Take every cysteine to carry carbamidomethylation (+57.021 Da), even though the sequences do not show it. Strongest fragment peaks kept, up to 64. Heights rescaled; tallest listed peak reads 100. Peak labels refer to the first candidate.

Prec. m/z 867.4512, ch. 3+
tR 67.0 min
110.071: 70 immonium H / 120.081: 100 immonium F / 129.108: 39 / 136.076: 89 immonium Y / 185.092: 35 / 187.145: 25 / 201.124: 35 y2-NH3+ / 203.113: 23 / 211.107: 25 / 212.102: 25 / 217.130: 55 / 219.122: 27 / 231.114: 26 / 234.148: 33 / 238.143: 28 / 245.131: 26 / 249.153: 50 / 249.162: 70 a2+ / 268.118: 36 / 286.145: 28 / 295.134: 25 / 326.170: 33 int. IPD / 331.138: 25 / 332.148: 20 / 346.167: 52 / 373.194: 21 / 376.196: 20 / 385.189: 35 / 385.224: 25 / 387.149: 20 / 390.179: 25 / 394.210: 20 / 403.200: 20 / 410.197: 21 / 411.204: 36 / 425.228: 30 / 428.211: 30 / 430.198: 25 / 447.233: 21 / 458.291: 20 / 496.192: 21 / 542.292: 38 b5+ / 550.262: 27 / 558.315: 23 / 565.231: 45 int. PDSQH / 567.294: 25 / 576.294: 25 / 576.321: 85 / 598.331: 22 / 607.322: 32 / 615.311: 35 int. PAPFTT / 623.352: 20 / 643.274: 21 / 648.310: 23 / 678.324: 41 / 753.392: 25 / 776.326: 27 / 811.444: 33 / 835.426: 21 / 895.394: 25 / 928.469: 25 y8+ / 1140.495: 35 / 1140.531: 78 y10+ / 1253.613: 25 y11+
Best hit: YLPAPFTTLTEIIPDSQHPNFAK (prob. 60%); alternatively something unlisted (prob. 40%)
Precursor neutral mass: 2599.332 Da

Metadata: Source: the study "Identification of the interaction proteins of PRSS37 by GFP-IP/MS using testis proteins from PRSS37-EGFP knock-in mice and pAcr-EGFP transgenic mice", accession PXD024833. The sample was sourced from Mus musculus. Experimental condition: material: testis; genotype: PRSS37-EGFP knock-in heterozygous; extract: anti-GFP immunoprecipitation. Digest: trypsin. Acquisition instrument: TripleTOF 5600.